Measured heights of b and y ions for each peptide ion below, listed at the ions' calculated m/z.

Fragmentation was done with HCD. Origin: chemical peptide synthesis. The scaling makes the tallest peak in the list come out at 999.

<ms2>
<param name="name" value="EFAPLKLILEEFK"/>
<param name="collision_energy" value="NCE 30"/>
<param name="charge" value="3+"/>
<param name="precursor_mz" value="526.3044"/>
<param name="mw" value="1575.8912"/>
<mz>147.113 277.118 294.181 333.179 348.155 423.224 510.310 552.266 566.852 615.379 650.897 665.350 724.432 778.435 799.471 891.519 1019.614 1132.698</mz>
<rel>140 140 380 150 30 170 230 470 140 999 559 909 30 340 40 300 160 70</rel>
<ion>"y1" "b2" "y2" "y5^2" "b3" "y3" "y8^2" "y4" "y9^2" "y10^2" "y11^2" "y5" "y12^2" "y6" "b7" "y7" "y8" "y9"</ion>
</ms2>

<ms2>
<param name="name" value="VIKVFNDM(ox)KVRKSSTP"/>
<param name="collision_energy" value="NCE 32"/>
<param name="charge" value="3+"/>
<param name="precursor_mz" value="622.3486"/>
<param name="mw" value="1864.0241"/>
<mz>116.071 213.160 217.118 341.255 440.323 519.277 525.292 546.299 582.806 639.827 675.378 713.361 762.896 774.447 816.461 826.943 875.488 883.485 1049.577</mz>
<rel>559 180 40 60 170 40 70 70 30 50 60 509 589 50 50 999 170 80 30</rel>
<ion>"y1" "b2" "y2" "b3" "b4" "y5" "y9^2" "b9^2" "y10^2" "y11^2" "y6" "y12^2" "y13^2" "y7" "b7" "y14^2" "b15^2" "y15^2" "y9"</ion>
</ms2>

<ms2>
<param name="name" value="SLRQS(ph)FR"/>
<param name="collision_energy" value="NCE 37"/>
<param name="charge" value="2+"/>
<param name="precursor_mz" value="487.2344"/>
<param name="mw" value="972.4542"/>
<mz>175.119 201.123 322.187 357.224 485.283 773.345</mz>
<rel>999 340 719 420 130 20</rel>
<ion>"y1" "b2" "y2" "b3" "b4" "y5"</ion>
</ms2>

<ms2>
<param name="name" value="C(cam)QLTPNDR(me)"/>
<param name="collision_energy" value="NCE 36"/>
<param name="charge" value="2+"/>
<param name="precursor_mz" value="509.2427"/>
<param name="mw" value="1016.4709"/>
<mz>189.135 258.132 289.096 304.162 402.181 418.204 503.228 515.257 616.305 729.389 857.448</mz>
<rel>440 80 599 40 150 50 10 999 529 769 40</rel>
<ion>"y1" "y4^2" "b2" "y2" "b3" "y3" "b4" "y4" "y5" "y6" "y7"</ion>
</ms2>

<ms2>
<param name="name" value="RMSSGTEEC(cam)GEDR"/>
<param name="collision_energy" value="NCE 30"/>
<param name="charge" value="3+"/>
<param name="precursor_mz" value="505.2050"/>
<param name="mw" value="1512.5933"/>
<mz>175.119 288.149 290.146 318.624 375.181 419.188 439.687 462.213 476.210 519.234 620.282 636.241 749.325 765.283 878.367 894.326</mz>
<rel>240 80 230 220 70 90 30 110 999 340 500 969 569 529 320 100</rel>
<ion>"y1" "b2" "y2" "y5^2" "b3" "y3" "b8^2" "b4" "y4" "b5" "b6" "y5" "b7" "y6" "b8" "y7"</ion>
</ms2>

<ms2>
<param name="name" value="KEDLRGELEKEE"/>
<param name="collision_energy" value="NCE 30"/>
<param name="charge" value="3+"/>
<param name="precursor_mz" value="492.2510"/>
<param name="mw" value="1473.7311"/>
<mz>148.060 258.145 277.103 373.172 405.198 471.256 486.256 535.777 551.791 599.825 609.304 647.325 664.346 673.825 941.505 1070.548</mz>
<rel>276 34 69 241 69 69 138 344 723 207 413 69 172 999 69 103</rel>
<ion>"y1" "b2" "y2" "b3" "y3" "b8^2" "b4" "b9^2" "y9^2" "b10^2" "y10^2" "y5" "b11^2" "y11^2" "b8" "b9"</ion>
</ms2>

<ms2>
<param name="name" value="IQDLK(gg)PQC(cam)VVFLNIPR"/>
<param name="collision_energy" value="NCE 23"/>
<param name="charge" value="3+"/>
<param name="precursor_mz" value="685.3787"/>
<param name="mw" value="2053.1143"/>
<mz>175.119 242.150 272.172 306.695 357.177 380.229 385.256 429.763 469.259 470.261 479.298 499.299 549.274 559.313 598.808 612.383 623.342 648.342 671.869 712.399 721.877 759.451 778.419 792.938 835.440 849.480 858.520 891.982 906.993 937.510 940.509 957.588 971.022 1097.541 1117.619 1196.609 1295.678 1342.730</mz>
<rel>10 450 250 20 210 60 80 60 60 190 10 350 170 60 410 370 20 300 979 569 110 999 60 260 50 120 699 70 659 60 10 150 70 40 90 50 30 170</rel>
<ion>"y1" "b2" "y2" "y5^2" "b3" "y6^2" "y3" "y7^2" "b7^2" "b4" "y8^2" "y4" "b8^2" "y9^2" "b9^2" "y5" "y10^2" "b10^2" "y11^2" "b5" "b11^2" "y6" "b12^2" "y12^2" "b13^2" "y13^2" "y7" "b14^2" "y14^2" "b7" "b15^2" "y8" "y15^2" "b8" "y9" "b9" "b10" "y11"</ion>
</ms2>

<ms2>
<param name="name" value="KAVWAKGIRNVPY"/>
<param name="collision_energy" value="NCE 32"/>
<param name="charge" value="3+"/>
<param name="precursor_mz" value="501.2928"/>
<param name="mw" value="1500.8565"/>
<mz>182.081 200.139 279.134 299.208 378.202 473.777 485.287 505.817 509.296 556.324 562.838 602.335 612.372 648.346 651.870 660.899 684.419 687.388 761.430 818.452 946.547 1017.584</mz>
<rel>70 60 999 50 10 40 40 20 20 70 160 90 370 30 60 20 10 110 20 160 40 30</rel>
<ion>"y1" "b2" "y2" "b3" "y3" "y8^2" "b4" "b9^2" "y9^2" "b5" "b10^2" "y10^2" "b11^2" "y5" "y11^2" "b12^2" "b6" "y12^2" "y6" "y7" "y8" "y9"</ion>
</ms2>